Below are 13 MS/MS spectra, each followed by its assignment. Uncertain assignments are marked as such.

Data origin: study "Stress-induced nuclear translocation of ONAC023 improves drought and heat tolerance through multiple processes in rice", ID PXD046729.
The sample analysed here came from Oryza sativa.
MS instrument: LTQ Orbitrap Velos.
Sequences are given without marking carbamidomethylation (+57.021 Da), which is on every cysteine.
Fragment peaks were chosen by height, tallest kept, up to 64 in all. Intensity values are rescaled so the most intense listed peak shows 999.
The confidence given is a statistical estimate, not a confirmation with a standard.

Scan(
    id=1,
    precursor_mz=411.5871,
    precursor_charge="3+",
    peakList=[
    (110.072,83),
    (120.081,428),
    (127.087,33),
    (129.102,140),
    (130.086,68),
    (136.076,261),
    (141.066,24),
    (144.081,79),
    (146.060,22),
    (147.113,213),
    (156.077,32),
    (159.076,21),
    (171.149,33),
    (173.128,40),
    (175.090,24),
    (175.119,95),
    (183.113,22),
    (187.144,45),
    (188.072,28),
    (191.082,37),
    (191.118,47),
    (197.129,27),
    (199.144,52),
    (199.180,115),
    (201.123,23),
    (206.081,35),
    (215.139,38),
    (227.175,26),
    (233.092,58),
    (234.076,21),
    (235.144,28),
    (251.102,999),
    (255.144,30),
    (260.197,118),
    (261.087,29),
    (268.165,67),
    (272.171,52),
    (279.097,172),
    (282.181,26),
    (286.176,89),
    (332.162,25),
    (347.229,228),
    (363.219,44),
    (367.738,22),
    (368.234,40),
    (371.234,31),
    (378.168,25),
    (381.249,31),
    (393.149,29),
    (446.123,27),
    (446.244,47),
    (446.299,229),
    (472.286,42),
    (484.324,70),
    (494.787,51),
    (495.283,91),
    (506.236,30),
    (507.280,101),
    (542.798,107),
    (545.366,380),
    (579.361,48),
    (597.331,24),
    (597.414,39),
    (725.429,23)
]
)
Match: no confident match

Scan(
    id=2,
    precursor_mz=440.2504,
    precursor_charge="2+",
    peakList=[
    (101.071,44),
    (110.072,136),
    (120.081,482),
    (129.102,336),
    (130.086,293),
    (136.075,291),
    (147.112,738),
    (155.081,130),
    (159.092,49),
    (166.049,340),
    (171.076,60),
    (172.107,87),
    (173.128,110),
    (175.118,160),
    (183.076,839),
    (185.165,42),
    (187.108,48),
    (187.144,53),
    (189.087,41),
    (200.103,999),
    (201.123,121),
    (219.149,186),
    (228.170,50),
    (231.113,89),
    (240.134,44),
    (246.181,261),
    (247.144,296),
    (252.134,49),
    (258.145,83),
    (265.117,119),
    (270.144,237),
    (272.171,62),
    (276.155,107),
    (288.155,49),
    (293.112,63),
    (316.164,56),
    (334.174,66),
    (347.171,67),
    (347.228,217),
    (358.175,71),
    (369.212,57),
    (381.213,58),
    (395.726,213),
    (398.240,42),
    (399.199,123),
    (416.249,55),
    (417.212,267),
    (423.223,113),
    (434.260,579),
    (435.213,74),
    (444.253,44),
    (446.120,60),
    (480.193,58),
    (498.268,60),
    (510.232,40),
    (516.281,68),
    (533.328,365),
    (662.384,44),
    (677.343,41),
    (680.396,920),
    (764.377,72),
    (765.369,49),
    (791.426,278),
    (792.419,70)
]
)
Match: CIAVSTVK via the M+2 peak (99%)
PTMs: only the fixed ones; Share of listed intensity explained: 29%
Marked peaks: 129.10: y1-H2O; 130.09: y1-NH3; 147.11: y1; 228.17: y2-H2O; 240.13: int AVS-H2O; 246.18: y2; 258.15: int AVS; 270.14: int VST-H2O; 288.16: int VST; 347.23: y3; 416.25: y4-H2O; 434.26: y4; 533.33: y5

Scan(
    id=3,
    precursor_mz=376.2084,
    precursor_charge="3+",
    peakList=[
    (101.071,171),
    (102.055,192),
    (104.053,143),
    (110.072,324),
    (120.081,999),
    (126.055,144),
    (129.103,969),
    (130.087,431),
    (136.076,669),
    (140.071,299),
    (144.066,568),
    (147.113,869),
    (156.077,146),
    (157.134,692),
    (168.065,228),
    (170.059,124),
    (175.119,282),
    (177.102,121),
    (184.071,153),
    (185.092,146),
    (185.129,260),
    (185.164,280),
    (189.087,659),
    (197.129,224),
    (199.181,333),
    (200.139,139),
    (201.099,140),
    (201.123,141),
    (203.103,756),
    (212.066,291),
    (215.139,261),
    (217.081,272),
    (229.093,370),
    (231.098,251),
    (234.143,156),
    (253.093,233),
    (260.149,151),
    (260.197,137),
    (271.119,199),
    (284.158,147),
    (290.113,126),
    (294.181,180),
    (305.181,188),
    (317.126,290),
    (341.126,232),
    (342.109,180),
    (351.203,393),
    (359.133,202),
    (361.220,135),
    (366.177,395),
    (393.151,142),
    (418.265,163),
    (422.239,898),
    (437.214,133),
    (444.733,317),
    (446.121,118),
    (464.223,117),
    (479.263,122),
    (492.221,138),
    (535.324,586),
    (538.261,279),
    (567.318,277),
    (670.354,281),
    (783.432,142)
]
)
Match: TLM[Oxidation]VEIAGFK via the M+2 peak (99%)
PTMs: oxidation on M3; Share of listed intensity explained: 32%
Marked peaks: 102.06: E immonium; 104.05: M immonium; 120.08: F immonium; 129.10: y1-H2O; 130.09: y1-NH3; 147.11: y1; 197.13: b2-H2O; 215.14: b2; 294.18: y2; 351.20: y3; 422.24: y4; 535.32: y5

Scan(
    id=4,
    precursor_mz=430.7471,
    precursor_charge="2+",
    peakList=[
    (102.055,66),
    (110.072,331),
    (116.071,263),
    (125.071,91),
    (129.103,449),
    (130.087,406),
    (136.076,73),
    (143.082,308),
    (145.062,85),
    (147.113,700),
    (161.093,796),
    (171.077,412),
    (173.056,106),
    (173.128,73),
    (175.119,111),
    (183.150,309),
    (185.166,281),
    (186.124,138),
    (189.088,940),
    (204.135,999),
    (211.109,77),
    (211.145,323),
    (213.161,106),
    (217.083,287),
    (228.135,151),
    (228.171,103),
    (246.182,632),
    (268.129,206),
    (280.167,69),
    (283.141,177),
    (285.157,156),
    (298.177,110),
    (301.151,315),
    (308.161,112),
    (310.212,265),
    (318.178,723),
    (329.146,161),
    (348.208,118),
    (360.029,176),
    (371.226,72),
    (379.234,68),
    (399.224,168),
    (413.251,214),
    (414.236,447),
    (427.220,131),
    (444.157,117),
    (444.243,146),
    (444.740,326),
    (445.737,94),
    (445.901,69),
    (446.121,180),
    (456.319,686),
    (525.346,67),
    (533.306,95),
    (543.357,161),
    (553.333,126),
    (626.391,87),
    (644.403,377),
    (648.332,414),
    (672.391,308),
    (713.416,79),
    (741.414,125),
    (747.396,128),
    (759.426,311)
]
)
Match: K[Acetyl]FIEPGK (98%)
PTMs: acetylation on K1; Share of listed intensity explained: 29%
Marked peaks: 102.06: E immonium; 129.10: y1-H2O; 130.09: y1-NH3; 147.11: y1; 186.12: y2-H2O; 204.14: y2; 301.15: b2-NH3; 318.18: b2; 413.25: b3-H2O; 414.24: b3-NH3; 672.39: y6-H2O

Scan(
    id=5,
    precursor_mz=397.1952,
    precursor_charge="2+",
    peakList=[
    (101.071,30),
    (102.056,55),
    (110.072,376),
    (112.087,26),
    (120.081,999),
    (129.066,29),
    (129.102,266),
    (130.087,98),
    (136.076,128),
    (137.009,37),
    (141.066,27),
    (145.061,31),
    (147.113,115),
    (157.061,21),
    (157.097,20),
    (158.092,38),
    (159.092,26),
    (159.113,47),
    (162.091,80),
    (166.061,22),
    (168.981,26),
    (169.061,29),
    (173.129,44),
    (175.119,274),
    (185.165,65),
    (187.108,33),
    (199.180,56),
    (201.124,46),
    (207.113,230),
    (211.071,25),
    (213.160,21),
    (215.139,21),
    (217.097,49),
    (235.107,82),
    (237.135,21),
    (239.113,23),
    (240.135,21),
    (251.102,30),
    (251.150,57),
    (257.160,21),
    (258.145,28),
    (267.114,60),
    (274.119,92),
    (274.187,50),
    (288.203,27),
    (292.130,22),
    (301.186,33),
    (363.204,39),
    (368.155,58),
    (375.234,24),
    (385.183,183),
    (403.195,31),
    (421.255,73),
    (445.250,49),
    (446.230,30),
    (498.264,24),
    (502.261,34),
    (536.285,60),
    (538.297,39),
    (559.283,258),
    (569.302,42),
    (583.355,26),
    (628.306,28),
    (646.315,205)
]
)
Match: no confident match

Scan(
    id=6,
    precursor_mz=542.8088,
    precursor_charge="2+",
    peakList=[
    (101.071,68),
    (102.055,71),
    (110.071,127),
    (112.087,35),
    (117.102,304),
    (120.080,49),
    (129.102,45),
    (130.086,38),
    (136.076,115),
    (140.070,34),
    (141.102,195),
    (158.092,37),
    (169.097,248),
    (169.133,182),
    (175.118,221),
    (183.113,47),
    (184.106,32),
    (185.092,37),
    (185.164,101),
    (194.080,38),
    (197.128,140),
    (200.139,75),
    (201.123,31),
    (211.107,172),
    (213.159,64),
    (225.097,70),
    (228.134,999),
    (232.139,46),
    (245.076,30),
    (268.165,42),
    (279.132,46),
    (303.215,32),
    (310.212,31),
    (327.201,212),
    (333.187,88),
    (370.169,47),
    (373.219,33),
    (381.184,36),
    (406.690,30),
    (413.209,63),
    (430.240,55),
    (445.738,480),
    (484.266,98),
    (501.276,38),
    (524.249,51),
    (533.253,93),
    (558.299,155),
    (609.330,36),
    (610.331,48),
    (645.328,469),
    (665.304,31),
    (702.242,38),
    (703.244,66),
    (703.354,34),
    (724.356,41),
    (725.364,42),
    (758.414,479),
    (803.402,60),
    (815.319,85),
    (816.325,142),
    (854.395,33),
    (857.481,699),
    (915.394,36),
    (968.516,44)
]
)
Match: K[Acetyl]GVLERQGR (95%)
PTMs: acetylation on K1; Share of listed intensity explained: 49%
Marked peaks: 101.07: Q immonium; 102.06: E immonium; 112.09: R-NH3 immonium; 158.09: y1-NH3; 175.12: y1; 185.16: int VL-CO; 200.14: a2; 211.11: b2-NH3; 213.16: int VL; 228.13: b2; 232.14: y2; 327.20: b3; 645.33: y5; 758.41: y6; 857.48: y7

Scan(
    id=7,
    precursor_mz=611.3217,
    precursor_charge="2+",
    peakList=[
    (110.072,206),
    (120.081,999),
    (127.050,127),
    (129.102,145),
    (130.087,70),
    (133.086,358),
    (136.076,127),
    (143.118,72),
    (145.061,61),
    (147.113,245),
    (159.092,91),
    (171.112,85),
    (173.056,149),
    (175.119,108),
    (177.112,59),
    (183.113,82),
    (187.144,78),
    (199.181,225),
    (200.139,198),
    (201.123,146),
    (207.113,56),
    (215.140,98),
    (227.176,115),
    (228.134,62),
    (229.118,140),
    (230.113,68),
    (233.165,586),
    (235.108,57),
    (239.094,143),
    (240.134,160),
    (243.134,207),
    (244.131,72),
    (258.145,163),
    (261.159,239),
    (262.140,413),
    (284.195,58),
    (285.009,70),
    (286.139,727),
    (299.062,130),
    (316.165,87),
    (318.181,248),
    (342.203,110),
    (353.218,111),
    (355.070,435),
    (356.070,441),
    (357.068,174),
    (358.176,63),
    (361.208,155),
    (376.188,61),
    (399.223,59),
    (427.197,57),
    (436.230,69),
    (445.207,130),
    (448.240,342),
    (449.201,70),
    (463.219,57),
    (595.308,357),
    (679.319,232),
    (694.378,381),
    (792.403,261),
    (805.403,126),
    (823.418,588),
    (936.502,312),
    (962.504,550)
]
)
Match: unidentified

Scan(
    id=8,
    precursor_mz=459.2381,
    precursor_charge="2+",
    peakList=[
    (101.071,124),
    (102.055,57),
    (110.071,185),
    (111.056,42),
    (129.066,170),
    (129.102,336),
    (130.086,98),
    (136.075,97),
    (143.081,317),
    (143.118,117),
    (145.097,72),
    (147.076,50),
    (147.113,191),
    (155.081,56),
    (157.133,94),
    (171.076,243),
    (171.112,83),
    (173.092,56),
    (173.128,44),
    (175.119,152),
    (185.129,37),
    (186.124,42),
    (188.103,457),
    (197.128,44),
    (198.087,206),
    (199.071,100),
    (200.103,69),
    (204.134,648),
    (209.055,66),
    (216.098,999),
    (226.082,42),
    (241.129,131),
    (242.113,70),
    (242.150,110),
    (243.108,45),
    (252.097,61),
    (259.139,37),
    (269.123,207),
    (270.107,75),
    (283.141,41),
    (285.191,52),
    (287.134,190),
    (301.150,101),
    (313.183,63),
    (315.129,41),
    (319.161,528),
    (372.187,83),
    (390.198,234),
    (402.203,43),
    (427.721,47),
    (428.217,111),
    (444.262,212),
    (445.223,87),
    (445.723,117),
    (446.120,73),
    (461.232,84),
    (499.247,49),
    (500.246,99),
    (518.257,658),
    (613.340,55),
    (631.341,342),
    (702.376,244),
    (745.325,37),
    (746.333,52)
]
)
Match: unassigned

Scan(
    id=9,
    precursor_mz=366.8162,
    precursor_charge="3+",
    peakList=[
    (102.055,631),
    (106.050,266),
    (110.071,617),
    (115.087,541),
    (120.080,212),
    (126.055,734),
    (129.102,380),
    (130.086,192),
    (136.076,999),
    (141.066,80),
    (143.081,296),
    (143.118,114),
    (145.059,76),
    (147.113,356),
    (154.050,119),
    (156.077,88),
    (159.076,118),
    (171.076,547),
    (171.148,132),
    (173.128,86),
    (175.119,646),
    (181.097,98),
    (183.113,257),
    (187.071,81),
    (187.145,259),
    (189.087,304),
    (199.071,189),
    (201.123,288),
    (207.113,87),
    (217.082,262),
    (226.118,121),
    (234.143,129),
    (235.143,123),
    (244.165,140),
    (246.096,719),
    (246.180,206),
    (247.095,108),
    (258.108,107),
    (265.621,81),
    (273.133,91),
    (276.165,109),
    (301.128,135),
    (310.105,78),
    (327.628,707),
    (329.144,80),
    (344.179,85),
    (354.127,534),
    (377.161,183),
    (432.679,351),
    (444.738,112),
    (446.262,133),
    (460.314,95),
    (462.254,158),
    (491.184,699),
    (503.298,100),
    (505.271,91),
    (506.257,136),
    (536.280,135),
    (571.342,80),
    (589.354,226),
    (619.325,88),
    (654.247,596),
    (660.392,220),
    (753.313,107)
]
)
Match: [Acetyl]-NCKYTY[Phospho]K (85%); else anything else (15%)
PTMs: acetylation on the N-terminus and phosphorylation on Y6; Share of listed intensity explained: 29%
Marked peaks: 129.10: y1-H2O; 130.09: y1-NH3; 136.08: Y immonium; 147.11: y1; 246.10: y3^2+; 327.63: y4^2+; 491.18: y3; 654.25: y4

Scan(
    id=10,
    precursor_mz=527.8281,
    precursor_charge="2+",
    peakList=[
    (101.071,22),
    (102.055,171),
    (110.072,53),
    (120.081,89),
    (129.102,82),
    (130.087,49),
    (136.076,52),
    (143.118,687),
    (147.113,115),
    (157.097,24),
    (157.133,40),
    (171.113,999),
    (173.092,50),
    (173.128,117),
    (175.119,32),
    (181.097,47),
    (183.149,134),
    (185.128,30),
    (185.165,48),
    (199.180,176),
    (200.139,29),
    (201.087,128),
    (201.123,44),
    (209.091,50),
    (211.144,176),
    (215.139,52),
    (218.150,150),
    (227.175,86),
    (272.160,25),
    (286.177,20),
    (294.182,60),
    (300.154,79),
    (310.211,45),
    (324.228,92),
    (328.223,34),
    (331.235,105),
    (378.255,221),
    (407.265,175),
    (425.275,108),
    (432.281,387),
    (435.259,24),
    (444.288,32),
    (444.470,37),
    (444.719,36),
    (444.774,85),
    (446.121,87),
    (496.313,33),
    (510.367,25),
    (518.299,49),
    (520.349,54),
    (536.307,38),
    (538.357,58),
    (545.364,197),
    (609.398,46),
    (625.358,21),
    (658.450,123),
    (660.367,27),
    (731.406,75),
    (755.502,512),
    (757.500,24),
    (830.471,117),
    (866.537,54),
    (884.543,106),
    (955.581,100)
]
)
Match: K[Acetyl]EIPLTRR (75%); else [Acetyl]-KEIPLTRR (15%)
Marked peaks (best match): 102.06: E immonium; 143.12: a1; 175.12: y1; 272.16: a2; 300.15: b2; 324.23: int IPL; 331.24: y2; 378.26: y6^2+; 432.28: y3; 545.36: y4; 755.50: y6; 866.54: y7-H2O; 884.54: y7

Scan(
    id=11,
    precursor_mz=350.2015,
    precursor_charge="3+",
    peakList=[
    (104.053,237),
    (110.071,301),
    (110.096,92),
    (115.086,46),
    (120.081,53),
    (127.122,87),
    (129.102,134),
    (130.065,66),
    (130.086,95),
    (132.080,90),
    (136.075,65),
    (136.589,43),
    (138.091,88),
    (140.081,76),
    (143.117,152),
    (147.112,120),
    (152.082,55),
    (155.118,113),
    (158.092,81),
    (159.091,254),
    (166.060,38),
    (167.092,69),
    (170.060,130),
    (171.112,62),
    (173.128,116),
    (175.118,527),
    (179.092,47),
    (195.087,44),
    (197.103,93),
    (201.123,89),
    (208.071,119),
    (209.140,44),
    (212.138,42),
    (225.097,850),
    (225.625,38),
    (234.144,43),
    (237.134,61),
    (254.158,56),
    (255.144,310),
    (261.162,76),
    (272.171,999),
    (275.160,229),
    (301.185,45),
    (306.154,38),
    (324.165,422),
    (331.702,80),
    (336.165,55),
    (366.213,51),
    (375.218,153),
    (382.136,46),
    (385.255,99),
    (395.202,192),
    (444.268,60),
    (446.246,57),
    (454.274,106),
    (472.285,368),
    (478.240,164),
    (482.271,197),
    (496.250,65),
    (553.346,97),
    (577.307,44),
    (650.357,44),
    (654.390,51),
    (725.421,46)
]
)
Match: KK[Acetyl]SDYIPR (65%); else K[Acetyl]KSDYIPR (15%); else [Acetyl]-KKSDYIPR (5%)
Marked peaks (best match): 136.08: Y immonium; 136.59: y2^2+; 143.12: K(ac) immonium; 158.09: y1-NH3; 175.12: y1; 254.16: y2-H2O; 255.14: y2-NH3; 272.17: y2; 324.17: b5-NH3^2+; 385.26: y3

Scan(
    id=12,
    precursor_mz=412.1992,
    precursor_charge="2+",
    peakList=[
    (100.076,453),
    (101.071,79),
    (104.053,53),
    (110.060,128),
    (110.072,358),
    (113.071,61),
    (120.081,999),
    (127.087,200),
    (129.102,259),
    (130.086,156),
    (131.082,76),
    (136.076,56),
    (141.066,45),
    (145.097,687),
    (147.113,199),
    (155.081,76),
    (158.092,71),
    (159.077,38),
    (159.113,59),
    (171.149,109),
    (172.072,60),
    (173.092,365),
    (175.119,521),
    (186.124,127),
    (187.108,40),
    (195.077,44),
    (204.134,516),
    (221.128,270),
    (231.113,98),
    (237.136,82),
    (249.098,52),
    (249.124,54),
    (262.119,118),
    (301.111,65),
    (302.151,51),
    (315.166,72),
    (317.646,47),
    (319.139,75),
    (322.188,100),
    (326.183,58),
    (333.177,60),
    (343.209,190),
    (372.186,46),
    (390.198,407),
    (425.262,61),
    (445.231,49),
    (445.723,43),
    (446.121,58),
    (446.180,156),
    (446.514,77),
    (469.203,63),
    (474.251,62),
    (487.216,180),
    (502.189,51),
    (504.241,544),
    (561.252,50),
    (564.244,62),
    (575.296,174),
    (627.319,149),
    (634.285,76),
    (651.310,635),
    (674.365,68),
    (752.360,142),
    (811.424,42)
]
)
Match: no peptide assigned

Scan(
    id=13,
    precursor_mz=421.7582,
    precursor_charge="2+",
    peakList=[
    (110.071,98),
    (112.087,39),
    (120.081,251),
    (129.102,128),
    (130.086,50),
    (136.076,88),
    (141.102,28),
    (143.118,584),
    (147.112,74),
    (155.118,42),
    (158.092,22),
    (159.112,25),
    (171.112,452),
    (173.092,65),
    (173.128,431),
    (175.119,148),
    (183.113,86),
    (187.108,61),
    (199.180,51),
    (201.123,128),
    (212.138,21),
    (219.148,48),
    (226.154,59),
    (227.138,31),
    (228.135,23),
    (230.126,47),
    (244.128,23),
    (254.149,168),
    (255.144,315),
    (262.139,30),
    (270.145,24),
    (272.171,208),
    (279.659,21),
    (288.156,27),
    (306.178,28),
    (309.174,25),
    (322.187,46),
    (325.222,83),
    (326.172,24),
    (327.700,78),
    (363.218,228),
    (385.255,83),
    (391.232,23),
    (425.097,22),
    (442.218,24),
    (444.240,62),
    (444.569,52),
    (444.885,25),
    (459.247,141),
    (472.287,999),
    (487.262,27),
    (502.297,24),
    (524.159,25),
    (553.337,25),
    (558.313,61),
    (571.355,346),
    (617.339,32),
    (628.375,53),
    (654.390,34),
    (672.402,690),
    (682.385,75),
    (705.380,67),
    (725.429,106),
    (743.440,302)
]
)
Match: [Acetyl]-KLSSLPR (60%); else K[Acetyl]LSSLPR (35%)
Marked peaks (best match): 112.09: R-NH3 immonium; 143.12: a1; 158.09: y1-NH3; 171.11: b1; 173.13: int LS-CO; 175.12: y1; 183.11: int LS-H2O; 201.12: int LS; 228.14: y4-NH3^2+; 255.14: y2-NH3; 270.15: int LSS-H2O; 272.17: y2; 288.16: int LSS; 327.70: y6-H2O^2+; 385.26: y3; 472.29: y4; 553.34: b5-H2O; 654.39: y6-H2O; 672.40: y6